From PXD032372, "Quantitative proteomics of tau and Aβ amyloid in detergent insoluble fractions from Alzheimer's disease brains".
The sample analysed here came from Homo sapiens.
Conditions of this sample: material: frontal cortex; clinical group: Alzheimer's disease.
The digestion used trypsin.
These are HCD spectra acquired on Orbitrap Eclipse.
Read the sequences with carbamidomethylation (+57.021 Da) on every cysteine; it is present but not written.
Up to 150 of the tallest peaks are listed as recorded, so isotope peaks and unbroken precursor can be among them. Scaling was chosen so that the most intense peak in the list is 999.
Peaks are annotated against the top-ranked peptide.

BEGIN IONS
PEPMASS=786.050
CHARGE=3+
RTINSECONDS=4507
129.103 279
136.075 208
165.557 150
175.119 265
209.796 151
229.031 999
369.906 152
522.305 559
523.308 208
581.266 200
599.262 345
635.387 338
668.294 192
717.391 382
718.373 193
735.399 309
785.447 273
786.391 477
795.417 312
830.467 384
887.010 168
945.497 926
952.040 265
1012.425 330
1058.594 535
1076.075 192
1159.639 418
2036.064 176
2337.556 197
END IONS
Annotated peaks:
175.119 → y1 +R
717.391 → y6
830.467 → y7 +L
945.497 → y8 +D
1058.594 → y9 +I
1159.639 → y10 +T
581.266 → b5
668.294 → b6 +S
1012.425 → b9 +QSE
599.262 → b11²⁺ +NA
Suggested sequence: HQSLDSQSENATIDLNSVLER, 0.90
Elemental formula: C96H158N30O39
Calculated monoisotopic mass: 2355.1302 Da
Share of listed intensity explained: 41%
Measured neutral mass: 2355.128 Da